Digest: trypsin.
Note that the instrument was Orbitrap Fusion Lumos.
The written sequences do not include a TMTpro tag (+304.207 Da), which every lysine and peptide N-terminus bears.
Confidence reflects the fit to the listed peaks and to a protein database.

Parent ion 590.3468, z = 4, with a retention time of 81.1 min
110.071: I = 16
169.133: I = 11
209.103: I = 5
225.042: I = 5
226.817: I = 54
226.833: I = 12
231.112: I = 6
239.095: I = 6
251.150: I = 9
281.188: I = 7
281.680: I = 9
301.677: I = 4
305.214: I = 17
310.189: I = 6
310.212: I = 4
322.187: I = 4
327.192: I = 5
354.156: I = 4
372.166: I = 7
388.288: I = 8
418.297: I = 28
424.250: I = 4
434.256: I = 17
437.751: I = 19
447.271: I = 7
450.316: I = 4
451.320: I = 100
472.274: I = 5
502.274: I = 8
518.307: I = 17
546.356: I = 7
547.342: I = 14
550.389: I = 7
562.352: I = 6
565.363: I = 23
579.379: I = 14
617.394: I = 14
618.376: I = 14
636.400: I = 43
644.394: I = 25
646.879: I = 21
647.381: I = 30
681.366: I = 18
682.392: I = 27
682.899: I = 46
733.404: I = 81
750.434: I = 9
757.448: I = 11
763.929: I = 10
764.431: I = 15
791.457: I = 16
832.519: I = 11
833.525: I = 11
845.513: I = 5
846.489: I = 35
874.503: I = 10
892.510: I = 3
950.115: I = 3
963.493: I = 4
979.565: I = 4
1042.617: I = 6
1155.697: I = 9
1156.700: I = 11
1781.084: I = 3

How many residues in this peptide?
16 residues in total.

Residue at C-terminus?
That is lysine (K).

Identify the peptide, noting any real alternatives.
ELADIPVLHAYPVGQK, near certain, 99%

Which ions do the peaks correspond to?
110.07 imm(H), 209.10 internal HA, 251.15 internal LH, 281.68 y2-NH3²⁺, 305.21 intact tag, 310.19 y3-NH3²⁺, 310.21 internal IPV, 322.19 internal LHA, 372.17 internal HAY, 434.26 b1, 447.27 internal PVLH, 451.32 y1, 518.31 internal PVLHA, 547.34 b2, 562.35 y2-NH3, 579.38 y2, 618.38 b3, 636.40 y3, 646.88 b9²⁺, 647.38 b9²⁺ 13C, 681.37 internal PVLHAY, 682.39 b10²⁺, 733.40 b4, 763.93 b11²⁺, 764.43 b11²⁺ 13C, 832.52 y5, 833.53 y5 13C, 846.49 b5, 1042.62 b7, 1155.70 b8, 1156.70 b8 13C

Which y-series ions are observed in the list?
y1, y2, y3 and y5.